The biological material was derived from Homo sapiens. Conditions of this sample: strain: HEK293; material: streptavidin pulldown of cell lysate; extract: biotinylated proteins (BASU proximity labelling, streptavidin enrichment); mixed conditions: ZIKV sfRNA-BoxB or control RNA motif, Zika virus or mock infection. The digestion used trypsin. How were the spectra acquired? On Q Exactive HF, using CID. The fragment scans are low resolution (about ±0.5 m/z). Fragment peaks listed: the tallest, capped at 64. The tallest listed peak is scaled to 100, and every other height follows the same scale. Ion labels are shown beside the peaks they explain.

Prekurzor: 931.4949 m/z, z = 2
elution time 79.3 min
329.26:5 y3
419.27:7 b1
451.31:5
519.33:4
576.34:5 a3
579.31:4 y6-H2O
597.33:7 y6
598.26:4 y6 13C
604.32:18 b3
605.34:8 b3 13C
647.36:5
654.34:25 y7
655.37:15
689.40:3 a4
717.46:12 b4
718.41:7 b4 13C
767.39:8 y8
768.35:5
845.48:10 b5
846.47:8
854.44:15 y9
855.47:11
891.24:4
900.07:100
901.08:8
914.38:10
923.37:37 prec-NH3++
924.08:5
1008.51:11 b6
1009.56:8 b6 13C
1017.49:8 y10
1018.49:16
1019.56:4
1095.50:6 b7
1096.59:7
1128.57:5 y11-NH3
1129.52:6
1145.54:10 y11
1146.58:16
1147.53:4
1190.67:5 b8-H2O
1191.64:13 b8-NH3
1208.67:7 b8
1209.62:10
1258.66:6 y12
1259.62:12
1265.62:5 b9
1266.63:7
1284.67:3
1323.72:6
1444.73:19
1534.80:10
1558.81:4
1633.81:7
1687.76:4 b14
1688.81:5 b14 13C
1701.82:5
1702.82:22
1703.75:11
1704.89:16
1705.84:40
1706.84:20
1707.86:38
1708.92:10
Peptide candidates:
1. [TMTpro]-NGQIQYSIGGPNPGR 99%
Formula: C74[13C]7H129N23[15N]2O25
Theoretical neutral mass: 1860.9767 Da
Precursor mass error: -0.8 ppm
Share of listed intensity explained: 36%
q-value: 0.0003
Organism: Homo sapiens
Neutral mass: 1860.975 Da